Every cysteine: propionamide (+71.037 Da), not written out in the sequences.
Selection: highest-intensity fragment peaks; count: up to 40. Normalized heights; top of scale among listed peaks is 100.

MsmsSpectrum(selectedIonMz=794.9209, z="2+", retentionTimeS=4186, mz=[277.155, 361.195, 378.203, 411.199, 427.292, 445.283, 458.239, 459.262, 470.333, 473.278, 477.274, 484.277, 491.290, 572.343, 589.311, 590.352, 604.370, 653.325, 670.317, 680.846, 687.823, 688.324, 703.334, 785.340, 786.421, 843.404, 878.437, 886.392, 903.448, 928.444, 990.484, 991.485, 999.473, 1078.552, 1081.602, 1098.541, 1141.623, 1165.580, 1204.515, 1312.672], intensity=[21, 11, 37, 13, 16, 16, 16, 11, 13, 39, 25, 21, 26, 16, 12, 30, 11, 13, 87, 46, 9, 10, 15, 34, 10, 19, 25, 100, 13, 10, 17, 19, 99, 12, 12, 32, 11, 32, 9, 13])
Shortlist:
#1 LYTLVLTDPDAPS(+27.99)R | probable
Taxon: Homo sapiens
Measured neutral mass: 1587.827 Da
Residues whose order the peaks leave open: L1-Y2, P9-D10, A11-R14
What each peak is:
458.239 → y4
670.317 → y6
785.340 → y7
886.392 → y8
999.473 → y9
1098.541 → y10
1312.672 → y12
277.155 → b2
378.203 → b3
491.290 → b4
590.352 → b5
473.278 → b4-H2O
572.343 → b5-H2O
427.292 → int. TLVL
477.274 → int. YTLV

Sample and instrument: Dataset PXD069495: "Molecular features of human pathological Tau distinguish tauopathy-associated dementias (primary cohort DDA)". The sample was taken from Homo sapiens. Conditions of this sample: material: cerebral cortex; clinical group: chronic traumatic encephalopathy; extract: sarkosyl-insoluble fraction. The digestion used trypsin. Mass spectrometer: timsTOF Pro.